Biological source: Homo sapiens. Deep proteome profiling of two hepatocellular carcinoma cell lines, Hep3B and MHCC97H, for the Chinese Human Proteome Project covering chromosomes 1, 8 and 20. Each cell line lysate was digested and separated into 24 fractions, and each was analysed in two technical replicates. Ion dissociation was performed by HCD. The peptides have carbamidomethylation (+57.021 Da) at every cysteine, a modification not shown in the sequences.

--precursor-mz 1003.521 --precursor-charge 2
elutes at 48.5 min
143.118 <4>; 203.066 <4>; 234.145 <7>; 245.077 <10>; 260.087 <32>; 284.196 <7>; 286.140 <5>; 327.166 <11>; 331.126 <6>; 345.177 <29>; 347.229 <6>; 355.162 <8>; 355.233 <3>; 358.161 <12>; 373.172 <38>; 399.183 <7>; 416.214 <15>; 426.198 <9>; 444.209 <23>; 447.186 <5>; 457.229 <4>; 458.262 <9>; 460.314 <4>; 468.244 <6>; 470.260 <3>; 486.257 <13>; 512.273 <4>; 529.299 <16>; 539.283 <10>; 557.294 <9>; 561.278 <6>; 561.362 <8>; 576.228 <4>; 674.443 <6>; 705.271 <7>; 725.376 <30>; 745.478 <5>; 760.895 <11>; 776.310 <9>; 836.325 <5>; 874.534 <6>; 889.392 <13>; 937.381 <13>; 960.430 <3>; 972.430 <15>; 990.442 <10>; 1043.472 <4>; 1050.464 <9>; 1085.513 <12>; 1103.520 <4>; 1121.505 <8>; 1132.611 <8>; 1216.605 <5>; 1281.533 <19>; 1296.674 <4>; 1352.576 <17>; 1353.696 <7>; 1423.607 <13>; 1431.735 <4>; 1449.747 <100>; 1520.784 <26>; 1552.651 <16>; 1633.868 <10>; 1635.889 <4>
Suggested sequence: SDGIIAPGYEEEALTILSK
Probability: 99%
Elemental formula: C89H144N20O32 | Theoretical neutral mass: 2005.0256 Da | Cleavages seen: 12 of 18 | Precursor neutral mass: 2005.027 Da
Ion assignments: 234.145: y2, 347.229: y3, 460.314: y4, 561.362: y5, 674.443: y6, 745.478: y7, 1132.611: y10, 1449.747: y13, 725.376: y13++, 1520.784: y14, 760.895: y14++, 1633.868: y15, 203.066: b2, 260.087: b3, 373.172: b4, 486.257: b5, 557.294: b6, 1431.735: y13-H2O, 355.162: b4-H2O, 468.244: b5-H2O, 539.283: b6-H2O, 345.177: a4, 458.262: a5, 529.299: a6, 284.196: internal-GII, 286.140: internal-DGI, 355.233: internal-GIIA, 447.186: internal-PGYE, 576.228: internal-PGYEE, 705.271: internal-PGYEEE